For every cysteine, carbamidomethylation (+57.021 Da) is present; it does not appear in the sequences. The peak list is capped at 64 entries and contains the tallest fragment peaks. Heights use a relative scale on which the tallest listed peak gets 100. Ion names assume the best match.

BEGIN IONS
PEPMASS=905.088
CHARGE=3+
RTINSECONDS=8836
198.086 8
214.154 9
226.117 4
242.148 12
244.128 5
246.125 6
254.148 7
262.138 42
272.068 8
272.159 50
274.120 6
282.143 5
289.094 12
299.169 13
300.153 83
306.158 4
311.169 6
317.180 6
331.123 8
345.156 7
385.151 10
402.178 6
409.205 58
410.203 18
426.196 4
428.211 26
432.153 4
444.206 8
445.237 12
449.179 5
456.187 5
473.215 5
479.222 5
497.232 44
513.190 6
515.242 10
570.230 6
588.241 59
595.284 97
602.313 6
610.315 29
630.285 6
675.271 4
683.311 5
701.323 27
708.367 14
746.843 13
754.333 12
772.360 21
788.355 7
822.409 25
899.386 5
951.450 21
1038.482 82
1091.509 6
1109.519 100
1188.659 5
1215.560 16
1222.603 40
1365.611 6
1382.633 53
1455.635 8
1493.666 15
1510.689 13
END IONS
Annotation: a2 at 214.15, b2 at 242.15, b7 at 754.33, y12 at 1455.64
Likeliest peptide: QIPADDNPIFFPTDSEYDWLMAK (low, 60%); or anything else (low, 40%)
Measured neutral mass: 2712.242 Da

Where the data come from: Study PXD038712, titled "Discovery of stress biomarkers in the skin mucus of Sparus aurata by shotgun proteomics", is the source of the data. The sample is from Sparus aurata. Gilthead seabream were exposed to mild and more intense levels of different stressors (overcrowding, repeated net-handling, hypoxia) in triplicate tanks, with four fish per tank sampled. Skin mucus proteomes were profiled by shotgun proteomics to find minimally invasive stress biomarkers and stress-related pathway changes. Recorded for this sample: material: skin mucus; treatment: hypoxia. Protein cleavage by trypsin. Acquisition was done on Q Exactive.